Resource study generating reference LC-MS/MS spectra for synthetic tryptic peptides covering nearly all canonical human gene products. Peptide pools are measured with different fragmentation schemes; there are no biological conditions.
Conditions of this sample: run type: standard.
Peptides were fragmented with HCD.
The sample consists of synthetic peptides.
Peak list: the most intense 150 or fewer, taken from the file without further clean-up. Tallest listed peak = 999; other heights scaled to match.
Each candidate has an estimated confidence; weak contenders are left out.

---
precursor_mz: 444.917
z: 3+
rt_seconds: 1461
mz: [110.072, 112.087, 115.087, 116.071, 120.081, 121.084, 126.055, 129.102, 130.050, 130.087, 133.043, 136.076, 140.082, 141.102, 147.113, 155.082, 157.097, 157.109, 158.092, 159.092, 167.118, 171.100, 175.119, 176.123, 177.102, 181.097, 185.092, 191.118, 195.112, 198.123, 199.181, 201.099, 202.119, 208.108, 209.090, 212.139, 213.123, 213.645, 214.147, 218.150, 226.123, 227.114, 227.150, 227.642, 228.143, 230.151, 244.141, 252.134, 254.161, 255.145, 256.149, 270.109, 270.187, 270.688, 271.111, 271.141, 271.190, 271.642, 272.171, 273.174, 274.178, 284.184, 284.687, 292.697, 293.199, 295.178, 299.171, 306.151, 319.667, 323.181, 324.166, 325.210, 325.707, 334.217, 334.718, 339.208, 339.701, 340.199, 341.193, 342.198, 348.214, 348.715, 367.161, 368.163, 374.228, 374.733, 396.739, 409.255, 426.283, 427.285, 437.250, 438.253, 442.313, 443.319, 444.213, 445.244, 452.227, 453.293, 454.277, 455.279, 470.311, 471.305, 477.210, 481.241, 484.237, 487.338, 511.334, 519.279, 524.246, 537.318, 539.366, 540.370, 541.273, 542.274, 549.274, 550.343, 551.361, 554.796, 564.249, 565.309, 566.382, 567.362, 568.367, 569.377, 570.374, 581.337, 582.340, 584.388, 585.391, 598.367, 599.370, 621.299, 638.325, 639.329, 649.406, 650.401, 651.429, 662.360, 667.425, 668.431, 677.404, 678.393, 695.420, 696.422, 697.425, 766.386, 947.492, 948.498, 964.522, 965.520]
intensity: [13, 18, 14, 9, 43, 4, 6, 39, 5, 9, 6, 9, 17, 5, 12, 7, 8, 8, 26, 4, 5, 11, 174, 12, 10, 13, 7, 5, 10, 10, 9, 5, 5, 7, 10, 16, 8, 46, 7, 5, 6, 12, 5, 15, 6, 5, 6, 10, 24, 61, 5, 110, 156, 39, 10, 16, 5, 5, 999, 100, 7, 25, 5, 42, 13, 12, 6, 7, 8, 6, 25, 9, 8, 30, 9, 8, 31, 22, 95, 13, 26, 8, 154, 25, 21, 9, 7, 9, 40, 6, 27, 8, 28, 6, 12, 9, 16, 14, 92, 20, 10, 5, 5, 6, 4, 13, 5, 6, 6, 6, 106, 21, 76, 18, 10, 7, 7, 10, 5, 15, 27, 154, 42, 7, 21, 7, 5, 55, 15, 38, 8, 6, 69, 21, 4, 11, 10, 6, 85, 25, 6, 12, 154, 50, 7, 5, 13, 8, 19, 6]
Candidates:
- PSRLIQPPGDPR, probability 0.99
Mods: none
Formula: C58H97N19O17
Calculated mass: 1331.7310 Da
Share of listed intensity explained: 73%
Bonds covered: 8 of 11
Precursor neutral mass: 1331.729 Da
Stretches of unproven order: P1-S2, P8-D10
Assignments:
112.09  imm(R-NH3)
155.08  int. PG
157.10  a2
157.11  y1-H2O
158.09  y1-NH3
167.12  int. PP-CO
171.10  b3²⁺
175.12  y1
176.12  y1 isotope
185.09  b2
195.11  int. PP
227.64  b4²⁺
228.14  b4²⁺ isotope
244.14  int. SR
252.13  int. PPG
254.16  y2-H2O
255.15  y2-NH3
256.15  y2-NH3 isotope
270.11  int. PGD
271.11  int. PGD isotope
271.14  y5²⁺
271.64  y5²⁺ isotope
272.17  y2
273.17  y2 isotope
274.18  y2 2nd isotope
284.18  b5²⁺
284.69  b5²⁺ isotope
319.67  y6²⁺
323.18  b3-H2O
324.17  b3-NH3
339.21  b6-H2O²⁺
339.70  b6-NH3²⁺
340.20  b6-NH3²⁺ isotope
341.19  b3
342.20  b3 isotope
348.21  b6²⁺
348.72  b6²⁺ isotope
367.16  int. PPGD
368.16  int. PPGD isotope
396.74  b7²⁺
426.28  a4
427.29  a4 isotope
437.25  b4-NH3
438.25  b4-NH3 isotope
454.28  b4
455.28  b4 isotope
470.31  int. SRLI
511.33  int. RLIQ
524.25  y5-NH3
539.37  a5
540.37  a5 isotope
541.27  y5
542.27  y5 isotope
567.36  b5
568.37  b5 isotope
621.30  y6-NH3
638.33  y6
639.33  y6 isotope
667.43  a6
668.43  a6 isotope
677.40  b6-H2O
678.39  b6-NH3
695.42  b6
696.42  b6 isotope
697.43  b6 2nd isotope
766.39  y7